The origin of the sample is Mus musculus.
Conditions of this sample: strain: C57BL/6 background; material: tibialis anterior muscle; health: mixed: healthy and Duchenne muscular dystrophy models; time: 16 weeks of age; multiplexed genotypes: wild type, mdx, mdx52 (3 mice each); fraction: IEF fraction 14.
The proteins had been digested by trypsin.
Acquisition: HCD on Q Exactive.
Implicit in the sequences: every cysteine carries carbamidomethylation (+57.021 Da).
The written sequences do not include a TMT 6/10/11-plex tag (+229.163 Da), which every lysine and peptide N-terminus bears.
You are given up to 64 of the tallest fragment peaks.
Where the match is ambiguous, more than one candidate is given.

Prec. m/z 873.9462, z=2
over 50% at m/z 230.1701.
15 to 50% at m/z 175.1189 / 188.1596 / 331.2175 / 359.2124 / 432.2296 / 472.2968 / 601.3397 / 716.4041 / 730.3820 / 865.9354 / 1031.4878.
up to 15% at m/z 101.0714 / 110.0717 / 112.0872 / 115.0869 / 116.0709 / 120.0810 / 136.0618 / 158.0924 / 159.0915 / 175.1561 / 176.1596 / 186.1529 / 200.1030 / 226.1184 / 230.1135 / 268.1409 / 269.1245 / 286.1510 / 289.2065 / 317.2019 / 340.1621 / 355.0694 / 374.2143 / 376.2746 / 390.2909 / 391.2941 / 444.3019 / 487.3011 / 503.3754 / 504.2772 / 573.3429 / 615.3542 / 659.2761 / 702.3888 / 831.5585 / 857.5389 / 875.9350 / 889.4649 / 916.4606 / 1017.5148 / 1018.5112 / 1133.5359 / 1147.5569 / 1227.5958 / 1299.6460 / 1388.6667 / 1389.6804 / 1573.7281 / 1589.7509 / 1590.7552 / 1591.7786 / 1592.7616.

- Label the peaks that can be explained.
  y1 = 175.1189 | y3 = 374.2143 | y4 = 487.3011 | y5 = 615.3542 | y6 = 716.4041 | y8 = 1017.5148 | b1 = 359.2124 | b2 = 472.2968 | b3 = 601.3397 | b4 = 730.3820 | b5 = 916.4606 | b6 = 1031.4878 | y1-NH3 = 158.0924 | y2-NH3 = 286.1510 | a1 = 331.2175 | a2 = 444.3019 | a3 = 573.3429 | a4 = 702.3888 | int. AQ = 200.1030 | int. TQ = 230.1135 | immonium Q = 101.0714 | immonium R-NH3 = 112.0872 | immonium W = 159.0915 | tag ion = 230.1701

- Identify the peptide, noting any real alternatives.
  ELEEWDTQLAQR
Chance of being right: 99%

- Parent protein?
  Ubiquitin carboxyl-terminal hydrolase 25 (Usp25, P57080), residues 700 to 711.

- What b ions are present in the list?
  b1, b2, b3, b4, b5 and b6.